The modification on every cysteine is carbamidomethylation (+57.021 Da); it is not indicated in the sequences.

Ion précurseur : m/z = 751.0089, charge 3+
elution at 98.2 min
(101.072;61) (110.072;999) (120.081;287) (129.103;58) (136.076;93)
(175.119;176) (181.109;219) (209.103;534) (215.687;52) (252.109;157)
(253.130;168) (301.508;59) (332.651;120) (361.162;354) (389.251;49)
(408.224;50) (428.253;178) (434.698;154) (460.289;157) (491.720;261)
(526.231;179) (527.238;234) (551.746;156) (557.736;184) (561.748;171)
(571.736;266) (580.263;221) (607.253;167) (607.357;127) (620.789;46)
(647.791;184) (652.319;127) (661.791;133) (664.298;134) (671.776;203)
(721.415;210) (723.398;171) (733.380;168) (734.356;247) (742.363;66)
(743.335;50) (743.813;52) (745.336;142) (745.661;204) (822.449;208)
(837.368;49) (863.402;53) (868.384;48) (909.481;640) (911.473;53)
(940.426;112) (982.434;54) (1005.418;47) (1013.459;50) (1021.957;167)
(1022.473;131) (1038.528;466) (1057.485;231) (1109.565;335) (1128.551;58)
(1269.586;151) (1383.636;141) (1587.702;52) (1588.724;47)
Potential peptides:
- HAGFNHGFNCAESTNFATIR 50%
- HAGFNHGFNCAESTNFATLR 50%
Measured neutral mass: 2250.005 Da
Fragment annotation (first sequence): 175.12 = y1; 389.25 = y3; 460.29 = y4; 607.36 = y5; 822.45 = y7; 909.48 = y8; 1038.53 = y9; 1109.57 = y10; 1269.59 = y11; 1383.64 = y12; 1587.70 = y14; 1021.96 = y18^2; 1057.49 = y19^2; 209.10 = b2; 527.24 = b5; 664.30 = b6; 332.65 = b6^2; 361.16 = b7^2; 868.38 = b8; 434.70 = b8^2; 982.43 = b9; 491.72 = b9^2; 571.74 = b10^2; 607.25 = b11^2; 671.78 = b12^2; 1013.46 = y18-NH3^2; 181.11 = a2; 745.34 = parent-NH3^3; 252.11 = NH internal; 110.07 = imm. H; 120.08 = imm. F

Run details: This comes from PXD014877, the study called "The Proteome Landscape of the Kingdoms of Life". Recorded for this sample: organism: Gallus gallus; fraction: high-pH fraction 7. Cleaved with trypsin. The instrument was Q Exactive, and the fragmentation method was HCD.